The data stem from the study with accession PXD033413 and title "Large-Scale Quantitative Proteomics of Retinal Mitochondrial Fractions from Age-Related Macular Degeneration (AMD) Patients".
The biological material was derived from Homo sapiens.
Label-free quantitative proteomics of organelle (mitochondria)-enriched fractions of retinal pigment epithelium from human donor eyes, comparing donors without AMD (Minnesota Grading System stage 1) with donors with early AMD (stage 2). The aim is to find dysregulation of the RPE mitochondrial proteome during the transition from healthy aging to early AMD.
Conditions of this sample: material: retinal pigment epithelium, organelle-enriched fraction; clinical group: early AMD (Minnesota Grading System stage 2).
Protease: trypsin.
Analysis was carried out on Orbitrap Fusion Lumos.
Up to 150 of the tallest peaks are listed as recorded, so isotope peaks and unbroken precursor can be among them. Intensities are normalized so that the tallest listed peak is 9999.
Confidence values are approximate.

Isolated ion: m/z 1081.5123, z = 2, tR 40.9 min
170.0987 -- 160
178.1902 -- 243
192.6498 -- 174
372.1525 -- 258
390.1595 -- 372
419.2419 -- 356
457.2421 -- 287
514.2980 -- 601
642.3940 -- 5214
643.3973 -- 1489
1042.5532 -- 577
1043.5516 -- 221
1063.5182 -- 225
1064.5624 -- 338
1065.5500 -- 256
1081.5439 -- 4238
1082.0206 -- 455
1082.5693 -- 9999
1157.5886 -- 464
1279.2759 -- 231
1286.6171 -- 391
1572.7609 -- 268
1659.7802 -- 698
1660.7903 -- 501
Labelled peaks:
642.3940 y(5)
643.3973 y(5) M+1
1659.7802 y(15)
1042.5532 y(9)
1660.7903 y(15) M+1
1157.5886 y(10)
1286.6171 y(11)
390.1595 b(4)
1572.7609 y(14)
372.1525 b(4)-H2O
1043.5516 y(9) M+1
Matches:
- TSNSLSGTQEDGLDDPRLEK | probable, 90%
Error: -1.6 ppm; Bond coverage: 7 of 19; Source protein: Alpha-2-macroglobulin receptor-associated protein (LRPAP1, P30533); Position in protein: 134-153; Peptide ends: one end was not made by the enzyme; Residues whose order the peaks leave open: T1-S4, G7-Q9, G12-D15, P16-K20